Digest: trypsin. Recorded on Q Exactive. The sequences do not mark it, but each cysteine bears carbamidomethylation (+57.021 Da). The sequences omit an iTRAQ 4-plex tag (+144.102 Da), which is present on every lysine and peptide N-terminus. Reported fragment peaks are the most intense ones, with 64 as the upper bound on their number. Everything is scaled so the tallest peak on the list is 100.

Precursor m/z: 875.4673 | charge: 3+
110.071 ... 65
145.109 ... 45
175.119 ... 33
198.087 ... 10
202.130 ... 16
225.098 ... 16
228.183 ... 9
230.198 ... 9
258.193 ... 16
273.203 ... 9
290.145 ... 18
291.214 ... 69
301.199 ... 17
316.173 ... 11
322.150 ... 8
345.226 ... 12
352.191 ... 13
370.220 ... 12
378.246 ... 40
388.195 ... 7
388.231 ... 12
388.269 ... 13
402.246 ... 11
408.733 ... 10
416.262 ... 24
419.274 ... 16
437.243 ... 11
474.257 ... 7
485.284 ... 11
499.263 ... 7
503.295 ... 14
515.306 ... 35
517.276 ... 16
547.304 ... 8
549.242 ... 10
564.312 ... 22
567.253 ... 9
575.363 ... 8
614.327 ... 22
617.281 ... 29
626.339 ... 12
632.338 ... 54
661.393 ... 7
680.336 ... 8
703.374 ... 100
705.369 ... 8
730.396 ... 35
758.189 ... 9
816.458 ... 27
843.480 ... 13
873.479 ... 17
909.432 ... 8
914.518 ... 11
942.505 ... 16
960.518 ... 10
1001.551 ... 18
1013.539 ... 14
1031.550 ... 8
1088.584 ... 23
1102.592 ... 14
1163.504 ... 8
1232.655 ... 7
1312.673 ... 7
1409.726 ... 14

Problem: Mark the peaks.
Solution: 291.214 is y1+ +K, 378.246 is y2+ +S, 515.306 is y3+ +H, 730.396 is y5+ +SQ, 843.480 is y6+ +I, 914.518 is y7+ +A, 1001.551 is y8+ +S, 1088.584 is y9+ +S, 1312.673 is y11+ +SH, 1409.726 is y12+ +P, 705.369 is y12++, 258.193 is b1+ +L, 345.226 is b2+ +S, 416.262 is b3+ +A, 503.295 is b4+ +S, 632.338 is b5+ +E, 703.374 is b6+ +A, 816.458 is b7+ +L, 873.479 is b8+ +G, 960.518 is b9+ +S, 1031.550 is b10+ +A, 1102.592 is b11+ +A, 273.203 is y1-H2O+, 626.339 is y4-NH3+, 485.284 is b4-H2O+, 614.327 is b5-H2O+, 942.505 is b9-H2O+, 1013.539 is b10-H2O+, 230.198 is a1+, 388.269 is a3+, 225.098 is int SH, 322.150 is int PSH, 567.253 is int PSHSSA, 110.071 is immonium H, 145.109 is tag ion

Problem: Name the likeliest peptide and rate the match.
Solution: LSASEALGSAALPSHSSAISQHSK (99%)

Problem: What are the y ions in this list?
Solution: y1, y2, y3, y5, y6, y7, y8, y9, y11 and y12.

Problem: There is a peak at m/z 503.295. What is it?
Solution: The peak at m/z 503.295 is b4+: the first 4 residues (LSAS), charge 1+.

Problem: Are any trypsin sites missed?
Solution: None.

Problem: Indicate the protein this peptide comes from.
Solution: Alpha-ketoglutarate dehydrogenase component 4 (Kgd4, Q9CQX8), residues 33 to 56.